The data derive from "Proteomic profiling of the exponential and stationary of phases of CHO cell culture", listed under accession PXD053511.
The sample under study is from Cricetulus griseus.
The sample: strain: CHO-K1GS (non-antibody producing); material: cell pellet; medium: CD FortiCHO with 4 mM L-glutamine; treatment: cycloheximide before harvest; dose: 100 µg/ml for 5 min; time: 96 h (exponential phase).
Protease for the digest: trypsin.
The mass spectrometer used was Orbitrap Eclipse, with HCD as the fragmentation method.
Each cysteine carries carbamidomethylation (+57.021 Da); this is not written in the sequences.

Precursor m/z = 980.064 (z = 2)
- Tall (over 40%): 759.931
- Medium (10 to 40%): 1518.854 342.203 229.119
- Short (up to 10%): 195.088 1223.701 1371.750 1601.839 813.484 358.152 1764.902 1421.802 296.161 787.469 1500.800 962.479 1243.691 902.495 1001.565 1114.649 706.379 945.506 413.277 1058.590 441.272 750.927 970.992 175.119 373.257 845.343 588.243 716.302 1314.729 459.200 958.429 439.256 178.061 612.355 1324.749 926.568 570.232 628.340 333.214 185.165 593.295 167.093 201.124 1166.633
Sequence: VELVPPTPAEIPAAIQSVK (confidence 0.99)
Mods: none
Molecular formula: C90H151N21O27
Intensity explained: 70%
Cleavages seen: 11 of 18
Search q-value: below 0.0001
Precursor neutral mass: 1958.113 Da
Assigned peaks: 759.93 is y15(2+), 1518.85 is y15, 342.20 is b3, 229.12 is b2, 1223.70 is y12, 813.48 is y8, 1421.80 is y14, 296.16 is int(PPT), 1243.69 is b12, 413.28 is a4, 441.27 is b4, 750.93 is y15-H2O(2+), 1314.73 is b13, 439.26 is int(ELVP), 612.36 is y12(2+), 1324.75 is y13, 926.57 is y9, 333.21 is y3, 593.30 is int(PPTPAE), 201.12 is a2
Likely co-fragmented peptide: GHYTEGAELVDSVLDVVR (2+), giving 175.12 is y1, 195.09 is b2, 358.15 is b3, 373.26 is y3, 459.20 is b4, 588.24 is b5, 716.30 is b7, 787.47 is y7, 845.34 is b8, 902.50 is y8, 958.43 is b9, 1001.57 is y9, 1114.65 is y10, 1371.75 is y13, 1500.80 is y14, 1601.84 is y15, 1764.90 is y16